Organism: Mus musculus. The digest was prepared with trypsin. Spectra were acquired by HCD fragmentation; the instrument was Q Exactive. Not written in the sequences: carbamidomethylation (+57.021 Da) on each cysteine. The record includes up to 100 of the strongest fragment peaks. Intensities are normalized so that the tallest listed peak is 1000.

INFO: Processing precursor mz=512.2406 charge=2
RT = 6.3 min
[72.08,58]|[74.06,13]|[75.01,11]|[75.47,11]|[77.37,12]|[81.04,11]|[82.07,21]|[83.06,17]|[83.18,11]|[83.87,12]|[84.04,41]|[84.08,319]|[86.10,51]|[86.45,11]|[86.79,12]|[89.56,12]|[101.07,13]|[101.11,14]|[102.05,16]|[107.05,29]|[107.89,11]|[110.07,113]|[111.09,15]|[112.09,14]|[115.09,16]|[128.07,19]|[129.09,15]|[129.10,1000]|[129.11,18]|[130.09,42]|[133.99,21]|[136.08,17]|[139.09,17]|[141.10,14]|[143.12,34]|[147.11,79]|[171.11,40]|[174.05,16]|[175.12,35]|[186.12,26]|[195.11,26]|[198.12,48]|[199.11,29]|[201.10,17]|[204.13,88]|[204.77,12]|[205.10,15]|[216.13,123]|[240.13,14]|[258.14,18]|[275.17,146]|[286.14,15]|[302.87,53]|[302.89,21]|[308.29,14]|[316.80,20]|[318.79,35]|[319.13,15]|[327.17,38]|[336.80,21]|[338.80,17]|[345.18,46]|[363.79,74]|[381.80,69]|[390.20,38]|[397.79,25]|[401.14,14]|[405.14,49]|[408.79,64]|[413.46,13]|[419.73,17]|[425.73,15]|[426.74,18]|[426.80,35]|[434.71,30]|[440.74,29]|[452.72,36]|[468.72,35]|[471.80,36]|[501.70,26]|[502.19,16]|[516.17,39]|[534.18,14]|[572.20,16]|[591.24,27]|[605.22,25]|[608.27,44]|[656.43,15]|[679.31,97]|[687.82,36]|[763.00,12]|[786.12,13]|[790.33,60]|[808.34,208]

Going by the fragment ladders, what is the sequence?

The precursor has m/z 512.2406 and charge 2+, which gives a neutral mass of 1022.467 Da.

y series, read from the C-terminus, starting from water plus a proton (19.018):
y1 147.11: +128.09 = K
y2 204.13: +57.02 = G
y3 275.17: +71.04 = A
y4 390.20: +115.03 = D
y ion 608.27: +218.07 = a gap that fits A + M(+15.99), or M + S (order open)
y ion 679.31: +71.04 = A
y ion 808.34: +129.03 = E
Remaining mass between the last y ion and MH+: 215.13 = a gap that fits K + S (order open)

b series, N-terminal end first, starting from the mass of a proton (1.007):
b2 216.13: +215.12 = a gap that fits K + S (order open)
b3 345.18: +129.05 = E

These singly charged ions give only part of the sequence: [215.12]EA[218.07]DAGK.

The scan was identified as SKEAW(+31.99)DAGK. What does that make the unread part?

- SK: calculated 215.127, observed 215.12
- W(+31.99): calculated 218.069, observed 218.07
Peptide mass: 1022.467 Da (calculated).

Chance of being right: 90%
Peak labels:
ion	m/z
y1-H2O	129.10
K-NH3 immonium	84.08
y7	808.34
y3	275.17
b2	216.13
y6	679.31
y2	204.13
y1	147.11
y7-H2O	790.33
internal AW(+31.99)D	405.14
b2-H2O	198.12
b3	345.18
y5	608.27
y1-NH3	130.09
E-H2O immonium	84.04
b3-H2O	327.17
y4	390.20
y8++	468.72
b2-NH3	199.11
y5-NH3	591.24
y2-H2O	186.12
y3-NH3	258.14
E immonium	102.05
K immonium	101.11
internal EAW(+31.99)D	534.18